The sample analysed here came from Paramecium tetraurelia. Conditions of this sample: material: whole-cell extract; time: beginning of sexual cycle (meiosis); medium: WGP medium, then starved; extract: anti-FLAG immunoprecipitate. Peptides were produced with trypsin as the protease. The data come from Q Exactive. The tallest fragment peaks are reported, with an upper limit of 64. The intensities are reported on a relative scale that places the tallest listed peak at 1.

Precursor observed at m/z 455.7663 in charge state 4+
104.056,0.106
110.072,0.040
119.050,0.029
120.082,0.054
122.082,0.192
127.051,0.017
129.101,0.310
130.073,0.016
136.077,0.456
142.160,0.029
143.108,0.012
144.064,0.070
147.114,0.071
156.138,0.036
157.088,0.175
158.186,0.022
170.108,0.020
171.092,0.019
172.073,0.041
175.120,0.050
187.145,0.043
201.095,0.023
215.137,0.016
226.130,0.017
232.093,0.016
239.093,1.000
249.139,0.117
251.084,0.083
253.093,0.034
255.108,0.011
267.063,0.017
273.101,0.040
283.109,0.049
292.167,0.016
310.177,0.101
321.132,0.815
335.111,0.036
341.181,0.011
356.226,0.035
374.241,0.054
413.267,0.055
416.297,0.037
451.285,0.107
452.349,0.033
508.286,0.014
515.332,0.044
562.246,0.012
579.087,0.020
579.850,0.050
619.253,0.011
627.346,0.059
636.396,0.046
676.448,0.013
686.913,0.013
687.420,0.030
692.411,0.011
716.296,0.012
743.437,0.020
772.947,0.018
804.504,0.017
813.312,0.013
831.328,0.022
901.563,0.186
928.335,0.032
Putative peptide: YIGNTLEKPQFLLKR
Match confidence: near certain
Monoisotopic mass: 1819.0356 Da
Mass error: +0.3 ppm
Bond coverage: 9 of 14
Protein match: Uncharacterized protein (GSPATT00005249001, A0BPN2)
Species: Paramecium tetraurelia
Precursor neutral mass: 1819.036 Da
Residues the ladder does not order: Y1-N4, F11-L12, L13-K14
Assigned peaks:
104.056,0.106 "?"
110.072,0.040 "?"
119.050,0.029 "?"
120.082,0.054 "F immonium"
122.082,0.192 "?"
127.051,0.017 "?"
129.101,0.310 "?"
130.073,0.016 "?"
136.077,0.456 "Y immonium"
142.160,0.029 "?"
143.108,0.012 "?"
144.064,0.070 "?"
147.114,0.071 "?"
156.138,0.036 "?"
157.088,0.175 "?"
158.186,0.022 "?"
170.108,0.020 "?"
171.092,0.019 "?"
172.073,0.041 "?"
175.120,0.050 "y1"
187.145,0.043 "?"
201.095,0.023 "?"
215.137,0.016 "?"
226.130,0.017 "?"
232.093,0.016 "?"
239.093,1.000 "?"
249.139,0.117 "?"
251.084,0.083 "?"
253.093,0.034 "?"
255.108,0.011 "?"
267.063,0.017 "?"
273.101,0.040 "?"
283.109,0.049 "?"
292.167,0.016 "?"
310.177,0.101 "?"
321.132,0.815 "?"
335.111,0.036 "?"
341.181,0.011 "?"
356.226,0.035 "?"
374.241,0.054 "int(FLL)"
413.267,0.055 "?"
416.297,0.037 "y3"
451.285,0.107 "y7^2"
452.349,0.033 "?"
508.286,0.014 "?"
515.332,0.044 "y8^2"
562.246,0.012 "?"
579.087,0.020 "?"
579.850,0.050 "y9^2"
619.253,0.011 "?"
627.346,0.059 "?"
636.396,0.046 "y10^2"
676.448,0.013 "y5"
686.913,0.013 "y11^2"
687.420,0.030 "?"
692.411,0.011 "?"
716.296,0.012 "?"
743.437,0.020 "?"
772.947,0.018 "?"
804.504,0.017 "y6"
813.312,0.013 "?"
831.328,0.022 "?"
901.563,0.186 "y7"
928.335,0.032 "?"